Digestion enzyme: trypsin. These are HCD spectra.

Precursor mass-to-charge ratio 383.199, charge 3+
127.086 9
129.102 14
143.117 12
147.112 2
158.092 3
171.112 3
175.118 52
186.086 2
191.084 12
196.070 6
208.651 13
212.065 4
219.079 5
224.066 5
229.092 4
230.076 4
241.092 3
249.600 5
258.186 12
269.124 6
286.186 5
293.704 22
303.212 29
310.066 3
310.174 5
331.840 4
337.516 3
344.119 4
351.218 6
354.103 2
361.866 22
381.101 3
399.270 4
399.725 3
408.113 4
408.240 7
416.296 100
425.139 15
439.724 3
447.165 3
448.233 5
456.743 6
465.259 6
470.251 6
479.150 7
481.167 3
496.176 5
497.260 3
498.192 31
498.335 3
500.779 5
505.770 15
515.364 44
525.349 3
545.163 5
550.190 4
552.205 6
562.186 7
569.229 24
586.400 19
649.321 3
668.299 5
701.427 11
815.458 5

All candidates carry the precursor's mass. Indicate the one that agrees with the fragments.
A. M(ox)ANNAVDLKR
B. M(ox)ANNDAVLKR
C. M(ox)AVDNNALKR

B, which is M(ox)ANNDAVLKR. A count of matched b and y ions gives 12 for A, 16 for B and 7 for C.

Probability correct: 99%
Marked peaks: 175.118 (y1), 303.212 (y2), 416.296 (y3), 208.651 (y3^2), 515.364 (y4), 258.186 (y4^2), 586.400 (y5), 293.704 (y5^2), 701.427 (y6), 351.218 (y6^2), 408.240 (y7^2), 465.259 (y8^2), 500.779 (y9^2), 219.079 (b2), 447.165 (b4), 562.186 (b5), 158.092 (y1-17), 286.186 (y2-17), 399.270 (y3-17), 498.335 (y4-17), 399.725 (y7-17^2), 456.743 (y8-17^2), 269.124 (b3-64), 498.192 (b5-64), 545.163 (b5-17), 569.229 (b6-64), 668.299 (b7-64), 191.084 (a2), 361.866 (p-64^3), 143.117 (internal AV-28), 171.112 (internal AV), 186.086 (internal AN), 229.092 (internal NN), 230.076 (internal ND), 344.119 (internal NND)